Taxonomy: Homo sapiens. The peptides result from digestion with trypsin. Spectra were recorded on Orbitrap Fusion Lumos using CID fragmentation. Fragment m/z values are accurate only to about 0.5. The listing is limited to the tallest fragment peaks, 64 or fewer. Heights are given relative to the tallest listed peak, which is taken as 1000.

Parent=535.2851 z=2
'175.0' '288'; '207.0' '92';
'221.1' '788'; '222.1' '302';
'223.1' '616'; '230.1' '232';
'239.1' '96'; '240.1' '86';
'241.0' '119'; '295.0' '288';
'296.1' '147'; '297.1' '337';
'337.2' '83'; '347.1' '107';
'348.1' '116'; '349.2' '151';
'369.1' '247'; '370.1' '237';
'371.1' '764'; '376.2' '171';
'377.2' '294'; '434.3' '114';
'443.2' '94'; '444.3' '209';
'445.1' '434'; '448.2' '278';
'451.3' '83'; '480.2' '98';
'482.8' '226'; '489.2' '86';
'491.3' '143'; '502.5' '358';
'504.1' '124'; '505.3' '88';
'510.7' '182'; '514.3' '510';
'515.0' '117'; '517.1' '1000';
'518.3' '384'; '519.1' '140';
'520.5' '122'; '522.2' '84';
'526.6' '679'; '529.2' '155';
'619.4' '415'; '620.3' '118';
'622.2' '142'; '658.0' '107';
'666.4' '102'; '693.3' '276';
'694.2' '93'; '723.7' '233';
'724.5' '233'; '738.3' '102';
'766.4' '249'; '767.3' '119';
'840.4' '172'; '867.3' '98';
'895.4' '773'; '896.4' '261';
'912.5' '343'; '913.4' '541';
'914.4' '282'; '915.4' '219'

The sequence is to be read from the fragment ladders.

For precursor m/z 535.2851 and charge 2+: neutral mass 1068.556 Da.

The y ions, taken from the C-terminus, build up from water plus a proton (19.018):
y1 175.0: +156.0 = R
y3 451.3: +276.3 = possibly E + F, or E + M(+15.99), or L/I + Y (order not shown)
y5 622.2: +170.9 = possibly G + N (order not shown)
y6 693.3: +71.1 = A
The gap from the last y ion to the whole peptide (MH+) is 376.3, which corresponds to F with the terminal +229.16

The b ions, taken from the N-terminus, build up from a proton (1.007):
b1 377.2: +376.2 = F with the terminal +229.16
b2 448.2: +71.0 = A
b3 505.3: +57.1 = G
b4 619.4: +114.1 = N
b5 766.4: +147.0 = F
b6 895.4: +129.0 = E
The last b ion falls 156.2 short of MH+ minus water, which corresponds to R

The sequence assigned to this spectrum is [TMT6plex]-FAGNFER, and its computed mass is 1068.556 Da.

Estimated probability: 0.95
Annotation: y1 = 175.0 | y6++ = 347.1 | a1 = 349.2 | b1 = 377.2 | b2 = 448.2 | y3 = 451.3 | b3 = 505.3 | p-H2O++ = 526.6 | b4 = 619.4 | b4 isotope = 620.3 | y5 = 622.2 | y6 = 693.3 | y6 isotope = 694.2 | b5 = 766.4 | b5 isotope = 767.3 | b6 = 895.4 | b6 isotope = 896.4